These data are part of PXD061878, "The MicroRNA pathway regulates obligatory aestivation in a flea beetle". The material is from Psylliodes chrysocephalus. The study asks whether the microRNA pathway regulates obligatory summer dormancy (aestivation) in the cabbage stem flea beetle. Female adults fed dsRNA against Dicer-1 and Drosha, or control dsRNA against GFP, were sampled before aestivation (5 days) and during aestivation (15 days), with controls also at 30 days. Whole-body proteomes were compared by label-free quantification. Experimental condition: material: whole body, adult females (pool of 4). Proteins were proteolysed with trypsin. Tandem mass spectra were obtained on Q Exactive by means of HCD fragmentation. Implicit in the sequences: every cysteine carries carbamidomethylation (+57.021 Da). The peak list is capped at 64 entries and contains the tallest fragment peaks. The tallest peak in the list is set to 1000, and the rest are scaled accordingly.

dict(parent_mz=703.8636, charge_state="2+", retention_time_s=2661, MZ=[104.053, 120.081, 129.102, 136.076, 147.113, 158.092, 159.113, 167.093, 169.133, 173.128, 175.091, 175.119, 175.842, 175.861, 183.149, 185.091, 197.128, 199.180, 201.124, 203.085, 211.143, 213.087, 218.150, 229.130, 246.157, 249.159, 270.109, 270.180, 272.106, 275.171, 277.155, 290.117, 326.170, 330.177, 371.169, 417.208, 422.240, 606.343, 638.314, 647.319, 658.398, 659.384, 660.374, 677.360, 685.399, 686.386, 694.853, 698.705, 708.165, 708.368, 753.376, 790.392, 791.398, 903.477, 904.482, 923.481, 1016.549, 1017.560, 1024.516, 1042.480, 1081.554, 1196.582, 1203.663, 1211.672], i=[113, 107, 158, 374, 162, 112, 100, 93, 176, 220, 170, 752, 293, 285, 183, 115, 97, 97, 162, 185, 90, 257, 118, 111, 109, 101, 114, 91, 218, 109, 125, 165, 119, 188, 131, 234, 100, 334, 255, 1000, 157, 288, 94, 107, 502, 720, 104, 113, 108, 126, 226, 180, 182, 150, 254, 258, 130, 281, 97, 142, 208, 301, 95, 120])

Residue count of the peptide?
Residues: 14.

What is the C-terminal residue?
Lysine (K)

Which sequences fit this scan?
LPDGTGLTETFGAK, near certain

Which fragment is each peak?
147.113  y1 +K
218.150  y2 +A
275.171  y3 +G
422.240  y4 +F
753.376  y7 +TET
923.481  y9 +GL
1081.554  y11 +GT
1196.582  y12 +D
647.319  y13²⁺ +P
211.143  b2 +LP
326.170  b3 +D
129.102  y1-H2O
201.124  y2-NH3
638.314  y13-H2O²⁺
183.149  a2
694.853  precursor-H2O²⁺
270.109  int PDG
120.081  imm F